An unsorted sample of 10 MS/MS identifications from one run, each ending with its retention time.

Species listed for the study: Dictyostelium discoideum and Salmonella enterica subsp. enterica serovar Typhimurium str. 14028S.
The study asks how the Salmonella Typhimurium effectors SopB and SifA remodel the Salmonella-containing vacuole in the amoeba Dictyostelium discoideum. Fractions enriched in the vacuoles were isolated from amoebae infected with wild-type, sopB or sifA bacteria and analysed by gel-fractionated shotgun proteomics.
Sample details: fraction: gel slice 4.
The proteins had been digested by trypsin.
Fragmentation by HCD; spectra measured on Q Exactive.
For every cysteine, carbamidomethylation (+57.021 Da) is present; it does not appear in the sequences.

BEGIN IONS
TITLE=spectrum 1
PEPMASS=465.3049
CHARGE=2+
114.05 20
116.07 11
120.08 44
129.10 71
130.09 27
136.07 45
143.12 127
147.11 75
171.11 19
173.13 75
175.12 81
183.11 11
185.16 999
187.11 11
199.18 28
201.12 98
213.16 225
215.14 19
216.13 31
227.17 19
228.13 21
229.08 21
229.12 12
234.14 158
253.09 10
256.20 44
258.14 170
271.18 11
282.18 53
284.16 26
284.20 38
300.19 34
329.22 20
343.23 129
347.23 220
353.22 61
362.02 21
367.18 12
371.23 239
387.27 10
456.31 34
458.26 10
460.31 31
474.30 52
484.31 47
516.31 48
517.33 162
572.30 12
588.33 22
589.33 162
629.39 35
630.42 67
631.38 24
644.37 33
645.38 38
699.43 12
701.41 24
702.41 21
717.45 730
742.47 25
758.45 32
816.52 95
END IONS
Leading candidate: LVSLGIISK (confident)
Peak assignments:
129.10  y1-H2O
130.09  y1-NH3
143.12  internal LG-CO
147.11  y1
171.11  internal LG
173.13  internal SL-CO
183.11  internal SL-H2O
185.16  a2
187.11  internal VS
199.18  internal II-CO
201.12  internal SL
213.16  b2
216.13  y2-H2O
227.17  internal II
234.14  y2
258.14  internal SLG
282.18  b3-H2O
284.20  internal LGI
300.19  b3
329.22  y3-H2O
347.23  y3
371.23  internal SLGI
460.31  y4
517.33  y5
630.42  y6
699.43  y7-H2O
717.45  y7
816.52  y8
Eluted at 13.8 min

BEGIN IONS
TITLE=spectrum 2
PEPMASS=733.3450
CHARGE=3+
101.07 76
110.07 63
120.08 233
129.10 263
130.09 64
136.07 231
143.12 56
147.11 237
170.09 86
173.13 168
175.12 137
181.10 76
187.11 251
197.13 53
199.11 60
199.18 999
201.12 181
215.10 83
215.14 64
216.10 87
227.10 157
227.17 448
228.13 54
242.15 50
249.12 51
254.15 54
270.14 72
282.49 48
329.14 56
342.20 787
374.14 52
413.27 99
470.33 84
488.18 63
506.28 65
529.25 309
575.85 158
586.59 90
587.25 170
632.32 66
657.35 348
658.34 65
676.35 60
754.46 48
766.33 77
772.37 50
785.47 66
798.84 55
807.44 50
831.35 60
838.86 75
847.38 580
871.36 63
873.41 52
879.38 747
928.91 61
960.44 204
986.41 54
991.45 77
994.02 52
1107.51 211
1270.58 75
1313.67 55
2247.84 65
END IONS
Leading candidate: LIDVPEM[Oxidation]NYFSTDKPCPR (confident)
Peak assignments:
120.08  Imm-F
136.07  Imm-Y
175.12  y1
187.11  internal DV-CO
197.13  internal VP
199.11  internal PE-CO
199.18  a2
215.10  internal DV
227.10  internal PE
227.17  b2
342.20  b3
374.14  internal PEM[Oxidation]
488.18  internal PEM[Oxidation]N
529.25  y4
657.35  y5
766.33  y12++
772.37  y6
847.38  y14-CH4SO++
873.41  y7
879.38  y14++
928.91  y15++
960.44  y8
986.41  y16++
1107.51  y9
1270.58  y10
Eluted at 14.2 min

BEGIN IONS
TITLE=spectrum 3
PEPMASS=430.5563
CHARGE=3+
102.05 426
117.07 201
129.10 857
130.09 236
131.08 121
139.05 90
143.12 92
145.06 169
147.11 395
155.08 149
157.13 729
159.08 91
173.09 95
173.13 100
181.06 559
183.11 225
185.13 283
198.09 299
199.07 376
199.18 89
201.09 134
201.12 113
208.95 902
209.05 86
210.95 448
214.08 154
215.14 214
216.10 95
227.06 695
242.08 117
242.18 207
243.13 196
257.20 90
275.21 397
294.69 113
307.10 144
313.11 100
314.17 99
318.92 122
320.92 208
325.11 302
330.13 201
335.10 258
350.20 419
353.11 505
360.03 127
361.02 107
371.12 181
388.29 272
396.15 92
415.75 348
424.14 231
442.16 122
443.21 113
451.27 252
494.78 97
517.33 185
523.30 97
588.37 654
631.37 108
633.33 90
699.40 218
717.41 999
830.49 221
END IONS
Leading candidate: EDGSAIEAEIKK (confident)
Peak assignments:
102.05  a1
129.10  y1-H2O
130.09  y1-NH3
147.11  y1
198.09  internal GSA-H2O
216.10  internal GSA
227.06  b2-H2O
257.20  y2-H2O
275.21  y2
294.69  y5++
314.17  internal AIE
330.13  internal EAE
350.20  y6-H2O++
371.12  b4-H2O
388.29  y3
415.75  y7++
442.16  b5-H2O
443.21  internal IEAE
451.27  y8++
494.78  y9++
517.33  y4
523.30  y10++
588.37  y5
699.40  y6-H2O
717.41  y6
830.49  y7
Eluted at 9.1 min

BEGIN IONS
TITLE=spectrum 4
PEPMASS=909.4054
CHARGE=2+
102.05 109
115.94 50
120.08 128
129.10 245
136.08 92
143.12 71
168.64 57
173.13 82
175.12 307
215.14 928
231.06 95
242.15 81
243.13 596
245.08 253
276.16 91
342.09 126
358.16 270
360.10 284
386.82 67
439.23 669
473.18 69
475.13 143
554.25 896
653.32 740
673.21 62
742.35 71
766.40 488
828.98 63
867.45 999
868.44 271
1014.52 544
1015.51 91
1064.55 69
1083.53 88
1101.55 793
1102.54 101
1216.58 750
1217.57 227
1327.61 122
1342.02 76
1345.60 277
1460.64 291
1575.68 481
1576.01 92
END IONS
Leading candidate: LEDDEDSFTLVDYTR (confident)
Peak assignments:
102.05  Imm-E
120.08  Imm-F
136.08  Imm-Y
175.12  y1
215.14  a2
231.06  internal DD
243.13  b2
245.08  internal ED
276.16  y2
342.09  internal EDD-H2O
358.16  b3
360.10  internal EDD
439.23  y3
473.18  b4
475.13  internal DDED
554.25  y4
653.32  y5
766.40  y6
867.45  y7
1014.52  y8
1083.53  y9-H2O
1101.55  y9
1216.58  y10
1327.61  y11-H2O
1345.60  y11
1460.64  y12
1575.68  y13
Eluted at 17.2 min

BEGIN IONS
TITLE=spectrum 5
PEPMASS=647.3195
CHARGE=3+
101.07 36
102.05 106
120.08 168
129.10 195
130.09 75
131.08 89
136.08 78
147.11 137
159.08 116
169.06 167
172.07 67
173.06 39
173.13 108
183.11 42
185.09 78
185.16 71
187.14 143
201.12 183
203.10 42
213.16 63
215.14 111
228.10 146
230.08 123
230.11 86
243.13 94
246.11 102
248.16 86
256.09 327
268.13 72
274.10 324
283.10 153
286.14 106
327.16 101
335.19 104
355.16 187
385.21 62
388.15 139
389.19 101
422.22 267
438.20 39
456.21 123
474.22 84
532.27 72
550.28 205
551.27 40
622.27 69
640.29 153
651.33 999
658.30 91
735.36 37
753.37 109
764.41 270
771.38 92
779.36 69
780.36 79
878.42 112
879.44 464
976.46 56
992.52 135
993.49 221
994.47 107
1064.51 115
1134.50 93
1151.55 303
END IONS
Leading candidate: DGTVTTTISANDITQSSTK (confident)
Peak assignments:
101.07  Imm-Q
129.10  y1-H2O
130.09  y1-NH3
131.08  internal GT-CO
147.11  y1
159.08  internal GT
173.06  b2
173.13  internal TV-CO
183.11  internal TV-H2O
187.14  internal TI-CO
201.12  internal TV
203.10  y4-NH3++
215.14  internal TI
230.08  internal ND
230.11  internal TQ
246.11  a3
248.16  y2
256.09  b3-H2O
274.10  b3
335.19  y3
355.16  b4-H2O
388.15  internal SAND
422.22  y4
456.21  b5-H2O
474.22  b5
532.27  y5-H2O
550.28  y5
651.33  y6
658.30  b7-H2O
764.41  y7
771.38  b8-H2O
879.44  y8
976.46  y9-NH3
993.49  y9
1064.51  y10
1151.55  y11
Eluted at 12.6 min

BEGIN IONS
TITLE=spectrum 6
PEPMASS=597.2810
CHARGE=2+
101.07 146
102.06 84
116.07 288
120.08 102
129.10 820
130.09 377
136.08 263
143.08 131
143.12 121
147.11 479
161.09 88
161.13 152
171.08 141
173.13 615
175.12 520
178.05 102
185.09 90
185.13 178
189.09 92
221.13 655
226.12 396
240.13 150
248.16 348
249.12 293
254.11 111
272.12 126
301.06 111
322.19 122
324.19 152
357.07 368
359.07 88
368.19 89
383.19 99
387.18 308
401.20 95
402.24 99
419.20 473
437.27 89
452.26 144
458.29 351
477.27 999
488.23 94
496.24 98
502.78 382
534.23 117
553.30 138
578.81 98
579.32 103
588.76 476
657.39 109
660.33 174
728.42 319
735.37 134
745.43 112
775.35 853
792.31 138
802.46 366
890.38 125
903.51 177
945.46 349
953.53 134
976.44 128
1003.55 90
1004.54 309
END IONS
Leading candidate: RFDDEEVQR (confident)
Peak assignments:
101.07  Imm-Q
102.06  Imm-E
120.08  Imm-F
175.12  y1
402.24  y3
419.20  b3
534.23  b4
588.76  p-NH3++
660.33  y5
775.35  y6
792.31  b6
890.38  y7
Eluted at 7.7 min

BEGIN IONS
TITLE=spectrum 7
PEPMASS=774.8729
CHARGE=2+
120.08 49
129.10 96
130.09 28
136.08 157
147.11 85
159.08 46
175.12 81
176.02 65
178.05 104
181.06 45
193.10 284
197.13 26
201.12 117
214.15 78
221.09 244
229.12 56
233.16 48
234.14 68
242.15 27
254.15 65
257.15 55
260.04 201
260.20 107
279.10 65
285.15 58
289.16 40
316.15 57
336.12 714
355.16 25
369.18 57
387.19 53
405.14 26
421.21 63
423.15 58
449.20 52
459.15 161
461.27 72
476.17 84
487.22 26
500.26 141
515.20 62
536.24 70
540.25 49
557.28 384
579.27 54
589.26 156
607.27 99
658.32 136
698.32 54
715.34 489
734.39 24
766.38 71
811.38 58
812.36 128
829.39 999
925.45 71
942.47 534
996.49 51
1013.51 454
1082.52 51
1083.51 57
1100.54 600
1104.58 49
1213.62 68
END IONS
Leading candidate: GYDLSAINGTGPNNR (confident)
Peak assignments:
136.08  Imm-Y
159.08  internal SA
175.12  y1
193.10  a2
201.12  internal LS
221.09  b2
229.12  internal DL
279.10  internal YD
289.16  y2
316.15  internal DLS
336.12  b3
387.19  internal DLSA
421.21  a4
449.20  b4
500.26  y4
536.24  b5
540.25  y5-NH3
557.28  y5
579.27  a6
589.26  b6-H2O
607.27  b6
658.32  y6
698.32  y7-NH3
715.34  y7
811.38  y8-H2O
812.36  y8-NH3
829.39  y8
925.45  y9-NH3
942.47  y9
996.49  y10-NH3
1013.51  y10
1082.52  y11-H2O
1083.51  y11-NH3
1100.54  y11
1213.62  y12
Eluted at 12.1 min

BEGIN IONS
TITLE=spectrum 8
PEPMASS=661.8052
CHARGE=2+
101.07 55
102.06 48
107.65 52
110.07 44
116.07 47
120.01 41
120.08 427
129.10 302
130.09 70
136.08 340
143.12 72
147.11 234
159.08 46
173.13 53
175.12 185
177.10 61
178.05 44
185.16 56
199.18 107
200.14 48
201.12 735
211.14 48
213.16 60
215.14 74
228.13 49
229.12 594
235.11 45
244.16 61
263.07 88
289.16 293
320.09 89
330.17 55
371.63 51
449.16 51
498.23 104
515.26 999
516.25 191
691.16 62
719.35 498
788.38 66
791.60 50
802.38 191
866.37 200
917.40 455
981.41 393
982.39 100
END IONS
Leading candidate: DLIDM[Oxidation]GFPENR (confident)
Peak assignments:
102.06  Imm-E
120.08  Imm-F
175.12  y1
201.12  a2
229.12  b2
263.07  internal DM[Oxidation]
289.16  y2
320.09  internal DM[Oxidation]G
498.23  y4-NH3
515.26  y4
719.35  y6
802.38  y7-CH4SO
866.37  y7
981.41  y8
Eluted at 14.7 min

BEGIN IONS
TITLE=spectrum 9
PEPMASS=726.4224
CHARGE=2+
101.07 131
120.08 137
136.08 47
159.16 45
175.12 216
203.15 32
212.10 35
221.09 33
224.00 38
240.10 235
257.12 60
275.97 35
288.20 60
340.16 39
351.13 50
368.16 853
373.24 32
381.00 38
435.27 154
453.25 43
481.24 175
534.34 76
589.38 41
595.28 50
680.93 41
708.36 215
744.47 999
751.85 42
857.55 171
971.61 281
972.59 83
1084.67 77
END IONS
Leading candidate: [Gln->pyro-Glu]-QQQLNIPIVFIR (confident)
Peak assignments:
101.07  Imm-Q
120.08  Imm-F
175.12  y1
212.10  a2
240.10  b2
257.12  internal QQ
288.20  y2
340.16  a3
351.13  b3-NH3
368.16  b3
435.27  y3
481.24  b4
534.34  y4
595.28  b5
708.36  b6
744.47  y6
857.55  y7
971.61  y8
1084.67  y9
Eluted at 23.7 min

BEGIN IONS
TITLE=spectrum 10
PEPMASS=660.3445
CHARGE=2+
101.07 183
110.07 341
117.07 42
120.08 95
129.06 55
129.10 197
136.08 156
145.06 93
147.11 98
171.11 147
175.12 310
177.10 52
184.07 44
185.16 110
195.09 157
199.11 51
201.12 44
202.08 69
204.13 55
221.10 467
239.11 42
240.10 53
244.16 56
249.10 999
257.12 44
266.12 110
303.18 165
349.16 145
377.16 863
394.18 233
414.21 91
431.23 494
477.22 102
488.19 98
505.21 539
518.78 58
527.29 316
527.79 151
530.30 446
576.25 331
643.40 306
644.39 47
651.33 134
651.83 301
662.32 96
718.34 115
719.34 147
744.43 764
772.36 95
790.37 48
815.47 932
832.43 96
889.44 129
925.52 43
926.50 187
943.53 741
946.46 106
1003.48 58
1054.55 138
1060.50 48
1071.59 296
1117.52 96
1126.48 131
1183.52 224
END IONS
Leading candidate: [Gln->pyro-Glu]-QHQQATLVQQR (confident)
Peak assignments:
101.07  Imm-Q
110.07  Imm-H
175.12  y1
221.10  a2
249.10  b2
257.12  internal QQ
266.12  internal HQ
303.18  y2
349.16  a3
377.16  b3
394.18  internal HQQ
414.21  y3-NH3
431.23  y3
477.22  a4
488.19  b4-NH3
505.21  b4
527.29  y9-H2O++
527.79  y9-NH3++
530.30  y4
576.25  b5
651.33  p-H2O++
651.83  p-NH3++
744.43  y6
815.47  y7
925.52  y8-H2O
926.50  y8-NH3
943.53  y8
1071.59  y9
Eluted at 8.3 min